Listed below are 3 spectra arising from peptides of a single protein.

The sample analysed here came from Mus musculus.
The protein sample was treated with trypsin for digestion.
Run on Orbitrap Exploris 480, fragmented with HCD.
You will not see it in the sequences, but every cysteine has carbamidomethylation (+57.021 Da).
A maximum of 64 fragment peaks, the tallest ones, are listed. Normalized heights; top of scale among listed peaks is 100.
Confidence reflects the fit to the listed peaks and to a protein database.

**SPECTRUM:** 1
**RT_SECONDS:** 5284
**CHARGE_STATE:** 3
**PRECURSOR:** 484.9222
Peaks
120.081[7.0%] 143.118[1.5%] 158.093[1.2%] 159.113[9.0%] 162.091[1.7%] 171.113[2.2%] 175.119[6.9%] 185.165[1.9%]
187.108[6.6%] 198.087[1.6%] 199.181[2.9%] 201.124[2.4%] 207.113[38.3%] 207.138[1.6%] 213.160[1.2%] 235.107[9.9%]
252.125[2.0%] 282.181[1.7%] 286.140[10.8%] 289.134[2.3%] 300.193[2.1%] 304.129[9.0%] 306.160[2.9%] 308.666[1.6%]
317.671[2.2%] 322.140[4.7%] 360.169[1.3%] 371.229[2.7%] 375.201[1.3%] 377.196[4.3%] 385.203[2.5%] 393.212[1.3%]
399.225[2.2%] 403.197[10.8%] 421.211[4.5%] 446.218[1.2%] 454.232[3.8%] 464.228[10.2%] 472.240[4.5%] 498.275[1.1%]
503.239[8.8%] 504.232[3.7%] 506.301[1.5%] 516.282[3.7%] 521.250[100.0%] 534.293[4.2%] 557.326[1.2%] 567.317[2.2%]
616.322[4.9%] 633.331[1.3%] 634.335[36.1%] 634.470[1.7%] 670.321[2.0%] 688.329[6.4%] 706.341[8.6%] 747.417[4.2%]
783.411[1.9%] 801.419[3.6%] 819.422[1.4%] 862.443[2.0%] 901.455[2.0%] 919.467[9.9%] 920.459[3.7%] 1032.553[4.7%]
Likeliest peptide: SFSVLGDILGSAMR
Est. probability: 99%
Ion assignments: y5 = 521.25 | a2 = 207.11 | y6 = 634.34 | internal LGD = 286.14 | b4-H2O = 403.20 | y4 = 464.23 | b2 = 235.11 | y9 = 919.47 | internal SV-CO = 159.11 | b3-H2O = 304.13 | y5-H2O = 503.24 | b7 = 706.34 | immonium F = 120.08 | y1 = 175.12 | internal SV = 187.11 | b7-H2O = 688.33 | y6-H2O = 616.32 | y10 = 1032.55 | b3 = 322.14 | b4 = 421.21 | y3 = 377.20 | b5 = 534.29 | y7 = 747.42 | b5-H2O = 516.28 | b8-H2O = 801.42 | y2 = 306.16 | internal ILGS = 371.23 | y2-NH3 = 289.13 | y6(2+) = 317.67 | internal LGDI = 399.23 | internal LG = 171.11 | internal SVL = 300.19 | y5-H2O(2+) = 252.13 | y9-H2O = 901.46 | y8 = 862.44 | internal VL-CO = 185.17 | internal SVL-H2O = 282.18 | y6-H2O(2+) = 308.67 | a5 = 506.30 | internal LG-CO = 143.12 | b8 = 819.42 | y3-NH3 = 360.17 | a4 = 393.21 | y1-NH3 = 158.09 | y4-H2O = 446.22 | internal VL = 213.16

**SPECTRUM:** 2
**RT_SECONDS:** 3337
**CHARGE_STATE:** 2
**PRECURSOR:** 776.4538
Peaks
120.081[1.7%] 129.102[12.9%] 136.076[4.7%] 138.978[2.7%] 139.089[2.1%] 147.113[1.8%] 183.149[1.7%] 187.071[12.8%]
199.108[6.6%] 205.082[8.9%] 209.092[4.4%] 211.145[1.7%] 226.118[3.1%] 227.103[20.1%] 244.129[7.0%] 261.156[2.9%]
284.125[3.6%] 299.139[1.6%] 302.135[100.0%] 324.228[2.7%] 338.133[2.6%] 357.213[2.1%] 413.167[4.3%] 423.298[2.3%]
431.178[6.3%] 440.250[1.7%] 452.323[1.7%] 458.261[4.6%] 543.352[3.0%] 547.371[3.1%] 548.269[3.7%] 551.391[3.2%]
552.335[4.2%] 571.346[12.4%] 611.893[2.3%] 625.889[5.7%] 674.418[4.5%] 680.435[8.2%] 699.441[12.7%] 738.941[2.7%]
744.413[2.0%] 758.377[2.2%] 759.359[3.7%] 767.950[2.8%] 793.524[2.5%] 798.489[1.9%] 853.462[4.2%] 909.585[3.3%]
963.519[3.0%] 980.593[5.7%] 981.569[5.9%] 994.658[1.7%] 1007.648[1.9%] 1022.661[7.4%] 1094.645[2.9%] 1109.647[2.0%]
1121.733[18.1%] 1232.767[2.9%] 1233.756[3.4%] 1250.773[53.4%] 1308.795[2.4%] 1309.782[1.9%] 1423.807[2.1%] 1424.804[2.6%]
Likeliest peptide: KDTIIKPLLVEPEG
Est. probability: 99%
Ion assignments: y3 = 302.14 | b11 = 1250.77 | b2-NH3 = 227.10 | b10 = 1121.73 | y2-H2O = 187.07 | b6 = 699.44 | b5 = 571.35 | y2 = 205.08 | b9 = 1022.66 | b2 = 244.13 | y4 = 431.18 | y9 = 981.57 | b11(2+) = 625.89 | b4 = 458.26 | b12(2+) = 674.42 | y4-H2O = 413.17 | y8 = 853.46 | y3-H2O = 284.13 | b11-NH3 = 1233.76 | b8 = 909.59 | b2-H2O = 226.12 | a5 = 543.35 | b11-H2O = 1232.77 | y10 = 1094.65 | b13(2+) = 738.94 | internal PLL = 324.23 | y13 iso1 = 1424.80 | internal PLLV = 423.30 | y13 = 1423.81 | internal PL = 211.15 | internal IIKP = 452.32 | b4-H2O = 440.25 | internal PL-CO = 183.15

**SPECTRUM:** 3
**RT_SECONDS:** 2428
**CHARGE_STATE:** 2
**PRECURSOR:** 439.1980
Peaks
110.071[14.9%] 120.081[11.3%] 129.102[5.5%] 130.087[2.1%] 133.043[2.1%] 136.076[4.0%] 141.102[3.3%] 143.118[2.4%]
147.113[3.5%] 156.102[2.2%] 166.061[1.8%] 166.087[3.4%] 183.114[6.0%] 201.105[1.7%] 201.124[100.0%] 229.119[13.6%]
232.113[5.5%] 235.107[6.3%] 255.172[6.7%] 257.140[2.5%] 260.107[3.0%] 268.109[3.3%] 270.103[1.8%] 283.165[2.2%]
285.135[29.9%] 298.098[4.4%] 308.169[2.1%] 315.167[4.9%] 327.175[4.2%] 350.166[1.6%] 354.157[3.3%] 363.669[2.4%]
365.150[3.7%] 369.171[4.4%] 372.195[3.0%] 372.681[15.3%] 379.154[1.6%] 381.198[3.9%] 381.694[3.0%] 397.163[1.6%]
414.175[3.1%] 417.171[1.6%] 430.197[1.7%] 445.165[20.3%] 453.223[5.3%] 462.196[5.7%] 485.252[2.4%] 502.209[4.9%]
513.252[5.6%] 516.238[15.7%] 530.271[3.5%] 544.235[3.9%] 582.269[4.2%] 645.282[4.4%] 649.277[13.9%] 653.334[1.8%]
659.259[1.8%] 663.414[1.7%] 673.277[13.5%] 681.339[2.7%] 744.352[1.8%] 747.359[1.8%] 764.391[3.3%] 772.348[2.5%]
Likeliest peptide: DLFHCVS
Est. probability: 95%
Ion assignments: a2 = 201.12 | internal FH = 285.14 | internal FHC = 445.17 | y6-H2O(2+) = 372.68 | immonium H = 110.07 | y5 = 649.28 | b2 = 229.12 | b5 = 673.28 | immonium F = 120.08 | b4 = 513.25 | internal CV-CO = 232.11 | y4 = 502.21 | internal HC = 298.10 | a5 = 645.28 | internal FHCV = 544.24 | y3 = 365.15 | internal CV = 260.11 | b6 = 772.35 | internal FH-CO = 257.14 | a4 = 485.25 | immonium C(cam) = 133.04 | internal HC-CO = 270.10 | y6-H2O = 744.35 | precursor-H2O(2+) = 430.20 | internal HCV = 397.16

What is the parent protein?
Alpha-2-macroglobulin (A2M, Q7SIH1, Bos taurus).